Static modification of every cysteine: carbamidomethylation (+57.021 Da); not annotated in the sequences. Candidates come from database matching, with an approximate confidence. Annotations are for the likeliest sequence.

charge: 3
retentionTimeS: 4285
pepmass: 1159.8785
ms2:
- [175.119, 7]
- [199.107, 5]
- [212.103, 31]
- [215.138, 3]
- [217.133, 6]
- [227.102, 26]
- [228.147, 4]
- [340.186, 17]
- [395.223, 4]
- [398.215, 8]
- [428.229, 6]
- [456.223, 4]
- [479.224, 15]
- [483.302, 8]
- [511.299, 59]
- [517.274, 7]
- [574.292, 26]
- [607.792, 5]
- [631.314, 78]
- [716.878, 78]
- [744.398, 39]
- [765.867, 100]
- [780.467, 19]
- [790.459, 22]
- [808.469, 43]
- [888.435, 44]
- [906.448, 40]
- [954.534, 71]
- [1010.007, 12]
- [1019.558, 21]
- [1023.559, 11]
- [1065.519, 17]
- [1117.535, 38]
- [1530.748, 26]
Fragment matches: 175.119: y1, 199.107: int PE-CO, 212.103: int PN, 227.102: int PE, 228.147: b2, 340.186: int PEL, 398.215: b4-H3PO4, 456.223: int PNPF, 511.299: b5-H3PO4, 517.274: y5, 574.292: y6, 607.792: b11++, 631.314: y7, 716.878: y15-H3PO4++, 744.398: y8, 765.867: y15++, 808.469: b8-H3PO4, 888.435: b8-H2O, 906.448: b8, 954.534: y10, 1010.007: y20-H3PO4++, 1019.558: b10-H3PO4, 1023.559: y11-H3PO4, 1117.535: b10, 1530.748: y15
Possible peptides:
1. RATS[+79.9663]LPSIPNPFPELCSPPSQS[+79.9663]PILGGPSSAR: 60%
2. RAT[+79.9663]SLPSIPNPFPELCSPPSQS[+79.9663]PILGGPSSAR: 25%
The fragments leave the site open.
From protein: Growth factor receptor-bound protein 7 (GRB7, Q14451); Residues: 60-91; Protein's organism: Homo sapiens

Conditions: The sample originates from Homo sapiens. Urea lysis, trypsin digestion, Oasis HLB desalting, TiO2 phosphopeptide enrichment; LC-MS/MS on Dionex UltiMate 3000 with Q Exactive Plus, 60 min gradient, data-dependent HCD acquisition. Recorded for this sample: material: cancer cell line. Digestion enzyme: trypsin. Recorded on Q Exactive Plus.